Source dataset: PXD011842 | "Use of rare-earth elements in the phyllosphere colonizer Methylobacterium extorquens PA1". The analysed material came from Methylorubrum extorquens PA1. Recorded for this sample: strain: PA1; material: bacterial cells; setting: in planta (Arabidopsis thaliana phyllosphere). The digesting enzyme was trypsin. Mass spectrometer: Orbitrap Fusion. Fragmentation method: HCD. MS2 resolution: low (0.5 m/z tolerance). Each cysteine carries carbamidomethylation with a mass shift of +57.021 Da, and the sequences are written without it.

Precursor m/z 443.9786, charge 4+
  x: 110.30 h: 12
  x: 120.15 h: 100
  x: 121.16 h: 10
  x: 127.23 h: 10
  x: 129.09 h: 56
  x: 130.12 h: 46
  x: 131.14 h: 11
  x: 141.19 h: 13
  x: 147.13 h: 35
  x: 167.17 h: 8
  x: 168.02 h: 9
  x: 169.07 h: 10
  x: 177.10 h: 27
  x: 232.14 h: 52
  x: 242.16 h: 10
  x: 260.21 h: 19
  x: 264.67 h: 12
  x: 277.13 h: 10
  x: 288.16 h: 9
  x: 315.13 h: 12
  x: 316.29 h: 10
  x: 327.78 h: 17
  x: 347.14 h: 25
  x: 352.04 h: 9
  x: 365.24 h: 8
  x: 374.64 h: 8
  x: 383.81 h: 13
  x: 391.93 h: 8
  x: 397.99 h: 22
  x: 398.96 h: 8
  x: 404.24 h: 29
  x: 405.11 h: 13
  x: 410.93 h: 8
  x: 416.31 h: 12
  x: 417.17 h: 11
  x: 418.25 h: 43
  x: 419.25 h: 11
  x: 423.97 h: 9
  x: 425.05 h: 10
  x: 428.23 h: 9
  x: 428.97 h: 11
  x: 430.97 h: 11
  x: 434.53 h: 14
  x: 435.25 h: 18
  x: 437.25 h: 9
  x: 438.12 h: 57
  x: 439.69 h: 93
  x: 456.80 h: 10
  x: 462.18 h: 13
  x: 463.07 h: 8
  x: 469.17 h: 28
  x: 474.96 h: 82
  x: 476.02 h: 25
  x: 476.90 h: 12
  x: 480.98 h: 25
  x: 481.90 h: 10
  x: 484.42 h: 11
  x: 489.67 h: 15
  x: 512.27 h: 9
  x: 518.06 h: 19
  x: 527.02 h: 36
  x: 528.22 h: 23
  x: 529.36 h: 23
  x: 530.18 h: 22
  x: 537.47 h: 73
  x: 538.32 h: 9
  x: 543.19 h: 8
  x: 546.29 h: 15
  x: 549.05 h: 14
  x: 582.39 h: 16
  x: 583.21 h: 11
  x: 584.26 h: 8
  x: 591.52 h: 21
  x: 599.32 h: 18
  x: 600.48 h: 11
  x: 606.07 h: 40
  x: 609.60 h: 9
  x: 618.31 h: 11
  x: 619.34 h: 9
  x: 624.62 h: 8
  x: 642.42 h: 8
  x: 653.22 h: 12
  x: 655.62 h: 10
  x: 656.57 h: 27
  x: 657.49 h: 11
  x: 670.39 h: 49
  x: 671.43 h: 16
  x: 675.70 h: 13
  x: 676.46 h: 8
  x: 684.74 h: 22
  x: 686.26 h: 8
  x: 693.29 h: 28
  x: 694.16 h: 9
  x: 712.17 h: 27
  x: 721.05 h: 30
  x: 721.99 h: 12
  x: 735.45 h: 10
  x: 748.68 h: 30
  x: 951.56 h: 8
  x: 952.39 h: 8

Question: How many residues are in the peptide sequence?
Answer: 15 amino acid residues.

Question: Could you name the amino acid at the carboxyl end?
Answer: Lysine, i.e. K.

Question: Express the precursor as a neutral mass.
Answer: 1771.885 Da, obtained as 4 × (m/z − 1.00728).

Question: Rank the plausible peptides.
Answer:
1) QGFETHLRETEGQIK (prob. 99%)

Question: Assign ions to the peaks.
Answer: 120.15: imm F, 129.09: y1-H2O, 147.13: y1, 260.21: y2, 438.12: y11³⁺, 439.69: parent-H2O⁴⁺, 462.18: b4, 480.98: y8²⁺ or y12³⁺, 537.47: y9²⁺, 606.07: y10²⁺, 693.29: b12²⁺, 721.05: y12²⁺

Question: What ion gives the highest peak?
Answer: You are looking at imm F at m/z 120.15, which corresponds to the immonium ion of phenylalanine.

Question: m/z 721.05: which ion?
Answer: At m/z 721.05 the ion is y12²⁺, which denotes the last 12 residues (ETHLRETEGQIK), charge 2+.

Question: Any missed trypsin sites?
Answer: 1, after R8.

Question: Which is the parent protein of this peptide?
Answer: Ferritin-like domain-containing protein (BK022_08380, A0A1S1P6T4), residues 47 to 61.